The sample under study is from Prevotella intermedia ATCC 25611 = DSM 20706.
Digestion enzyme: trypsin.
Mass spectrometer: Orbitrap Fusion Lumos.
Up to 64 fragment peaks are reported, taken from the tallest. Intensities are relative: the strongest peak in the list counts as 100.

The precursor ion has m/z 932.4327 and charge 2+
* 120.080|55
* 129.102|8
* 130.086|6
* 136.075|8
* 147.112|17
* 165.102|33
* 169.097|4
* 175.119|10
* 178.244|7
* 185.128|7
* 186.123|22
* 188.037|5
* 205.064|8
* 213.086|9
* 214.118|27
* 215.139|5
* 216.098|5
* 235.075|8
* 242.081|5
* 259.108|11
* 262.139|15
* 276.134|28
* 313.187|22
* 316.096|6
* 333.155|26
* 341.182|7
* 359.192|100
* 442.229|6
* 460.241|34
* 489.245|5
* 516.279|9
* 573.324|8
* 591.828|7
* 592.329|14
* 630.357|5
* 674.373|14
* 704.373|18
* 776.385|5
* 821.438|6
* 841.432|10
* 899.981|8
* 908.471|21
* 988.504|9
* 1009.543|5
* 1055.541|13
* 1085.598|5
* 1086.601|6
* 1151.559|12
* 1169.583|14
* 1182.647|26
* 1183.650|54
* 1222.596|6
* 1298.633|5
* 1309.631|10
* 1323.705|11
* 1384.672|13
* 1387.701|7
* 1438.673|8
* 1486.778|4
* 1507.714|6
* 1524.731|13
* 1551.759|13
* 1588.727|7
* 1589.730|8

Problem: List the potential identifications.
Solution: FQGM(ox)SQNFSFTLTPDK (confidence 0.99)

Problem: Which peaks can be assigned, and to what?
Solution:
m/z 120.080: imm F
m/z 129.102: y1-H2O
m/z 130.086: y1-NH3
m/z 147.112: y1
m/z 205.064: internal GM(ox)
m/z 213.086: internal PD
m/z 215.139: internal TL
m/z 216.098: internal SQ
m/z 235.075: internal M(ox)S
m/z 259.108: b2-NH3
m/z 262.139: y2
m/z 276.134: b2
m/z 333.155: b3
m/z 341.182: y3-H2O
m/z 359.192: y3
m/z 442.229: y4-H2O
m/z 460.241: y4
m/z 573.324: y5
m/z 674.373: y6
m/z 821.438: y7
m/z 908.471: y8
m/z 1055.541: y9
m/z 1169.583: y10
m/z 1384.672: y12
m/z 1524.731: y14-CH4SO
m/z 1588.727: y14
m/z 1589.730: y14+i
Another precursor seems to contribute: ALQYGM(ox)PPTSGIGIGIDR [z=2] - y1 175.119, b2 185.128, b3 313.187, y6 630.357, y11 1085.598, y12 1182.647